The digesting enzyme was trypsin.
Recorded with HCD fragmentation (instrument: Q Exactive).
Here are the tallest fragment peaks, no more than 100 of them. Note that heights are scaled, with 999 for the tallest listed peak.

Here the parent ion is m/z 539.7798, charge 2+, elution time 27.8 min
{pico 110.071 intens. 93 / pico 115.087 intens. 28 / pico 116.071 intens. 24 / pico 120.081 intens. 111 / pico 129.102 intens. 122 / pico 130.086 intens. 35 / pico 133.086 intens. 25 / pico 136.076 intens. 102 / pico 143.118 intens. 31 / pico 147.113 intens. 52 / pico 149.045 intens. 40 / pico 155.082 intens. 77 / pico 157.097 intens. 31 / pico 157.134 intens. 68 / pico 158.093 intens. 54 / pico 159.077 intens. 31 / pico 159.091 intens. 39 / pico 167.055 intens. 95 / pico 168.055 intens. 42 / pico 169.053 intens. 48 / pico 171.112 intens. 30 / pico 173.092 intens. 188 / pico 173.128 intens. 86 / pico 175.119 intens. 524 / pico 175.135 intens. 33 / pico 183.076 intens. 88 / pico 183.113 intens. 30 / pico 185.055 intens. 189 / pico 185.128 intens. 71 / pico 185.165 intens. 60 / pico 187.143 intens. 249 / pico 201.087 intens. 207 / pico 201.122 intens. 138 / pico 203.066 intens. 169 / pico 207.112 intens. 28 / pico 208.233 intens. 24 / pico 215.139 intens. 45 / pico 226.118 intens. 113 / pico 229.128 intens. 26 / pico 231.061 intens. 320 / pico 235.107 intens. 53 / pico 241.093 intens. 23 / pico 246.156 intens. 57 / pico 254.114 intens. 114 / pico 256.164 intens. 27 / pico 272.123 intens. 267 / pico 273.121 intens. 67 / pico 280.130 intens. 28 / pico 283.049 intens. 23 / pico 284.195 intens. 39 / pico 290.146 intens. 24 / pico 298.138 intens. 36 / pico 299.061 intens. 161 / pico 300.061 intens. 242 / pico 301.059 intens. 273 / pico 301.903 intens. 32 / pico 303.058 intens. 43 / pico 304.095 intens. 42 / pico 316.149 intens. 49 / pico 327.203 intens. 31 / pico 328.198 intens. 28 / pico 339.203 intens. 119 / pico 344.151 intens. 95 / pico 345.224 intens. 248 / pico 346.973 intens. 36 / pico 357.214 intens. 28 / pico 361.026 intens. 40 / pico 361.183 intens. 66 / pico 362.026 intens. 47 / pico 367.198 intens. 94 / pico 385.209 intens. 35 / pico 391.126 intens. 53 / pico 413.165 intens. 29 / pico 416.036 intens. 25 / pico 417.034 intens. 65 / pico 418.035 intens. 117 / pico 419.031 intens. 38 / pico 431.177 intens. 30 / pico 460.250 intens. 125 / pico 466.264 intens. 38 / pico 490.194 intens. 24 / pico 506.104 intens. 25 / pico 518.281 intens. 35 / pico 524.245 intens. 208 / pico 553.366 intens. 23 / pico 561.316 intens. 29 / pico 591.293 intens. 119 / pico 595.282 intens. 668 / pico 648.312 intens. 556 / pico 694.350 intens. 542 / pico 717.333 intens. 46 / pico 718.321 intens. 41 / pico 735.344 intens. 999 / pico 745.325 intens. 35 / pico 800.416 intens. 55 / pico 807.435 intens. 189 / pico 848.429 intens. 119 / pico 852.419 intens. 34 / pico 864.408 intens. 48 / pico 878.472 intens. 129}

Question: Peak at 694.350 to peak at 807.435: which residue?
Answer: Between the peaks lies a gap of 113.085, matching leucine or isoleucine (L/I), for which the residue mass is 113.084.

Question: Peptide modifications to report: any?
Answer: No.

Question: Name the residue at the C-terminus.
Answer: R = arginine.

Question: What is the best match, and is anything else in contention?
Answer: EAALVAYADR (prob. 99%)

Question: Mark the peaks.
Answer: 175.119 = y1+ | 290.146 = y2+ | 361.183 = y3+ | 524.245 = y4+ | 595.282 = y5+ | 694.350 = y6+ | 807.435 = y7+ | 878.472 = y8+ | 201.087 = b2+ | 272.123 = b3+ | 385.209 = b4+ | 158.093 = y1-NH3+ | 273.121 = y2-NH3+ | 183.076 = b2-H2O+ | 254.114 = b3-H2O+ | 367.198 = b4-H2O+ | 466.264 = b5-H2O+ | 173.092 = a2+ | 357.214 = a4+ | 256.164 = internal AAL | 284.195 = internal ALV | 136.076 = Y immonium

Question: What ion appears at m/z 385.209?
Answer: m/z 385.209 is b4+: the first 4 residues (EAAL), charge 1+.